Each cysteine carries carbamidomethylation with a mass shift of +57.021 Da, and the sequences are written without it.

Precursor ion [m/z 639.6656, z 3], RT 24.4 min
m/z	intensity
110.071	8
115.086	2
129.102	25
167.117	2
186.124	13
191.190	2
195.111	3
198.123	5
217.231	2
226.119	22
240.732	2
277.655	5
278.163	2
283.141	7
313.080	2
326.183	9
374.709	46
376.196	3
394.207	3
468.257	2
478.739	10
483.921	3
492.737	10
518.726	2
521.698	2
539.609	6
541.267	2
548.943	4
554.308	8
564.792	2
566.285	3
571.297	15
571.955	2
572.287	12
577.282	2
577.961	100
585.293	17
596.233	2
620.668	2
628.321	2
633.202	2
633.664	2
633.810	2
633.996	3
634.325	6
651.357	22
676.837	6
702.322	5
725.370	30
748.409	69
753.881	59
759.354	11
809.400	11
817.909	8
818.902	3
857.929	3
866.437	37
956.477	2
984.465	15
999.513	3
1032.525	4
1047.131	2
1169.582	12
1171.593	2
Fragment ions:
* 554.308 = y5
* 277.655 = y5++
* 651.357 = y6
* 326.183 = y6++
* 748.409 = y7
* 374.709 = y7++
* 999.513 = y10
* 628.321 = y12++
* 676.837 = y13++
* 725.370 = y14++
* 753.881 = y15++
* 817.909 = y16++
* 866.437 = y17++
* 577.961 = y17+++
* 186.124 = b2
* 468.257 = b5
* 1032.525 = b11
* 1169.582 = b12
* 585.293 = b12++
* 634.325 = y6-NH3
* 809.400 = y16-NH3++
* 857.929 = y17-NH3++
* 394.207 = b4-NH3
* 226.119 = b5-NH3++
* 633.664 = prec-H2O+++
* 633.996 = prec-NH3+++
* 167.117 = int. PP-CO
* 195.111 = int. PP
* 283.141 = int. PQG
* 110.071 = Imm-H
Possible peptides: {"GKPQGPPQQGGHPPPPQGR": "99%"}
Elemental formula: C83H129N29O24
Monoisotopic mass: 1915.9765 Da
Matched intensity: 76%
Cleavages seen: 11 of 18
Taxon: Homo sapiens
Precursor neutral mass: 1915.975 Da
Order not shown by the fragments: G1-K2, P15-R19

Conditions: Species sampled: Homo sapiens. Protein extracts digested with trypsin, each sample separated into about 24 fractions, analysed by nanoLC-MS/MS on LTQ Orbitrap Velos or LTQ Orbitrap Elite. Frag. method: HCD.